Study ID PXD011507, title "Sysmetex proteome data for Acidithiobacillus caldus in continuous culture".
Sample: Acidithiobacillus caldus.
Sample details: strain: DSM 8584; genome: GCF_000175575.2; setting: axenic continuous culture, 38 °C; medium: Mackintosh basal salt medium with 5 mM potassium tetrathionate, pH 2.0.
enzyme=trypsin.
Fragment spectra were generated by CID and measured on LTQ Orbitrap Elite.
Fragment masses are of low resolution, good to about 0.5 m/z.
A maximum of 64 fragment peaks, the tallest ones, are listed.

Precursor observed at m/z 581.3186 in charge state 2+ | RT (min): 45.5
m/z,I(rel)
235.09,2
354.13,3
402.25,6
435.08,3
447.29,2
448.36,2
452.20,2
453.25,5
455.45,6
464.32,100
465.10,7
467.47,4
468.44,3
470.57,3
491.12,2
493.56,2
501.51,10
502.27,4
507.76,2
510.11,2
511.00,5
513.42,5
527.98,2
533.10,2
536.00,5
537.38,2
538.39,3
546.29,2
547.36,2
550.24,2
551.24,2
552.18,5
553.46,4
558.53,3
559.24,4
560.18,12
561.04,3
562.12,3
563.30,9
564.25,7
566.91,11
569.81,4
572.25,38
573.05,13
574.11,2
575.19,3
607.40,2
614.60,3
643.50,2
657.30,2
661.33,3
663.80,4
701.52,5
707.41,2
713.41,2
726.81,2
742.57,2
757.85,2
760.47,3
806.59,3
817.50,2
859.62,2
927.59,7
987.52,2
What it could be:
* FSPESIVVQR: very strong, 99%
Modified residues: none | Elemental formula: C52H84N14O16 | Calculated monoisotopic mass: 1160.6190 Da | Precursor error: +3.2 ppm | Explained intensity: 49% | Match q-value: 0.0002 | Order not shown by the fragments: F1-S2, P3-E4
Interpreted peaks: y3+ (402.25), y8++ (464.32), y4+ (501.51), p-H2O++ (572.25), y5+ (614.60), b6-H2O+ (643.50), b6+ (661.33), y6+ (701.52), b7+ (760.47), b8+ (859.62), y8+ (927.59), b9+ (987.52)